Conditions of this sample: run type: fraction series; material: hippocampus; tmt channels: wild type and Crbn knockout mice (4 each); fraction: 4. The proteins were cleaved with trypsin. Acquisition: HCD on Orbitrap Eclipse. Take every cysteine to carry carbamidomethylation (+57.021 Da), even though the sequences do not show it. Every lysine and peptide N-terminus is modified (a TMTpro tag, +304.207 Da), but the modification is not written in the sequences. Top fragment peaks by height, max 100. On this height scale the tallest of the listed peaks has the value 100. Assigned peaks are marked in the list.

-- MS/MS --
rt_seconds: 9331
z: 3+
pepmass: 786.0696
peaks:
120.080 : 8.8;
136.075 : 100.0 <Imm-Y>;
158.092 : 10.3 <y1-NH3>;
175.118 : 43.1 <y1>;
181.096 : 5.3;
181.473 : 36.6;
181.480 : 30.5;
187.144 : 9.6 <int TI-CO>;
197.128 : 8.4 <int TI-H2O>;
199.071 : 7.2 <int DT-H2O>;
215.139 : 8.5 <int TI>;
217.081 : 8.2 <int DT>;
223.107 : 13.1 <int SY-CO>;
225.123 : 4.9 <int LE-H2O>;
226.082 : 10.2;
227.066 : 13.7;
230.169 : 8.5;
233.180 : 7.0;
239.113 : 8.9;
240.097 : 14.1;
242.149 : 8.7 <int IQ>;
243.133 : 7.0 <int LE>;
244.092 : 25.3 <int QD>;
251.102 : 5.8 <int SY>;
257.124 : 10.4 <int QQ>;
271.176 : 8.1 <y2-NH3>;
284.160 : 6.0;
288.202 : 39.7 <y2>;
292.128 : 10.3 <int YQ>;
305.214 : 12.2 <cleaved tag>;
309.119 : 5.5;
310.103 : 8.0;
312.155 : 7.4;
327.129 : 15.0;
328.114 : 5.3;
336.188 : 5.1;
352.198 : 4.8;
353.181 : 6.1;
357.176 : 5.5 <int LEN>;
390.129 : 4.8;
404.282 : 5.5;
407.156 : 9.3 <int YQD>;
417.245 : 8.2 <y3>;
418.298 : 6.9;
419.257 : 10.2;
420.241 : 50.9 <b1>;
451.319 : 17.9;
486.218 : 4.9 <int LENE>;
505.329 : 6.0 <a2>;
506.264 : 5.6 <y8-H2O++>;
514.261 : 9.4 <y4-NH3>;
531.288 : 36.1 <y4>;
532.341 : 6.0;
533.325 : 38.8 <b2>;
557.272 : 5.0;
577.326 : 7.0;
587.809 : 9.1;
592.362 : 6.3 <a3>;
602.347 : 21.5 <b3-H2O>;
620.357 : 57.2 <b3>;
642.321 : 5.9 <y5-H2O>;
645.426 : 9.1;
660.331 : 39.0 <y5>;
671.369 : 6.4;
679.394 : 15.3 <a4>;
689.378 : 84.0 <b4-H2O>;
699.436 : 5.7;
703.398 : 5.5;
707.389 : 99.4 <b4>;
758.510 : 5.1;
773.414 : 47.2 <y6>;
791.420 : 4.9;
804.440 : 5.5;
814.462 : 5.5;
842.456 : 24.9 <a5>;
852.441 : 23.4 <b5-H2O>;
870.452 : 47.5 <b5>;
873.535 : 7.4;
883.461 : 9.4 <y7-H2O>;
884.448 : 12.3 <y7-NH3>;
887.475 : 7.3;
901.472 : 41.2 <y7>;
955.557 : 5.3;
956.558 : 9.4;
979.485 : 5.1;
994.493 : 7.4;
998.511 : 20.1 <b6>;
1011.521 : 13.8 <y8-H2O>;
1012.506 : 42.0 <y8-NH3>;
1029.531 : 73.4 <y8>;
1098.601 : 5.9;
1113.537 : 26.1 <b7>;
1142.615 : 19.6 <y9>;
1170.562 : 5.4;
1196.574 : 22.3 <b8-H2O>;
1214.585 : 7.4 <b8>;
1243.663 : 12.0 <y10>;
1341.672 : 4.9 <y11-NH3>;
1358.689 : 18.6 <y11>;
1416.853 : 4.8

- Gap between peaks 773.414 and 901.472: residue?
  The peaks are 128.058 apart, matching glutamine (Q) with residue mass 128.059.

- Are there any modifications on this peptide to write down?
  No, none to report.

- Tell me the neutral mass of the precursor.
  The expression (m/z − 1.00728) × 3 evaluates to 2355.187 Da.

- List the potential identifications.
  DLSSYQDTIQQLENELR - 99%

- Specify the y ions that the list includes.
  y1, y2, y3, y4, y5, y6, y7, y8, y9, y10 and y11.

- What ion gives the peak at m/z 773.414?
  The m/z 773.414 peak is y6, meaning the last 6 residues (LENELR), charge 1+.